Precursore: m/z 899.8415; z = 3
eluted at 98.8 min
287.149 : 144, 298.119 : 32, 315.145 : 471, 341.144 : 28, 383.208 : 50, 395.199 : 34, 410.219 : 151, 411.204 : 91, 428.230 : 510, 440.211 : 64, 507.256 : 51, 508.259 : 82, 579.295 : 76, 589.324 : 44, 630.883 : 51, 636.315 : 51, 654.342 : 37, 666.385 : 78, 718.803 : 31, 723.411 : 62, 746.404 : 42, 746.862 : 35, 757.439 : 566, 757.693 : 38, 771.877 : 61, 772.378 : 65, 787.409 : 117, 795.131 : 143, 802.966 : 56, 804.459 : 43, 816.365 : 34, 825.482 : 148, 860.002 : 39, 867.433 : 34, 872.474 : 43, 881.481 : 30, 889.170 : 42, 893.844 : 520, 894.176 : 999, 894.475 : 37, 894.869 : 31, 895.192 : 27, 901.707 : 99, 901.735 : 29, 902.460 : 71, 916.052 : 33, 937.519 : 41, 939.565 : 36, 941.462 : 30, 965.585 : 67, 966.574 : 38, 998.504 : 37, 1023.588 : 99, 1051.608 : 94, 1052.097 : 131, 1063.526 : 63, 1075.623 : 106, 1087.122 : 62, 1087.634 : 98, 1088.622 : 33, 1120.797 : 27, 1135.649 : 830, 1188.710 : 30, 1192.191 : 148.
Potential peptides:
  QWLPAGDVLLTMIAIHLPSPVVAQK (90%)
Modifications: none
Formula: C126H205N31O32S
Calculated monoisotopic mass: 2696.5088 Da
Bond coverage: 10 of 24
Precursor neutral mass: 2696.503 Da
Order taken from the database: Q1-W2, G6-D7, T11-A14, H16-L17, P18-K25
Ion assignments: 287.149 a2; 298.119 b2-17; 315.145 b2; 341.144 int(PAGD); 410.219 b3-18; 411.204 b3-17; 428.230 b3; 440.211 int(PAGDV); 508.259 b4-17; 579.295 b5-17; 636.315 b6-17; 757.439 y22^3; 795.131 y23^3; 802.966 y15^2; 825.482 y8; 867.433 b8; 893.844 p-18^3; 894.176 p-17^3; 916.052 y17^2; 965.585 y18^2; 1051.608 y20^2; 1075.623 y10; 1087.122 y21^2; 1135.649 y22^2; 1188.710 y11; 1192.191 y23^2

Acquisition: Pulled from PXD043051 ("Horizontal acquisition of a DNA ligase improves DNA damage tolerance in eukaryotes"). The sample was obtained from Adineta vaga. Experimental condition: material: whole animal soluble protein extract. Enzymatic digestion was performed using trypsin. The peptides were measured on timsTOF Pro.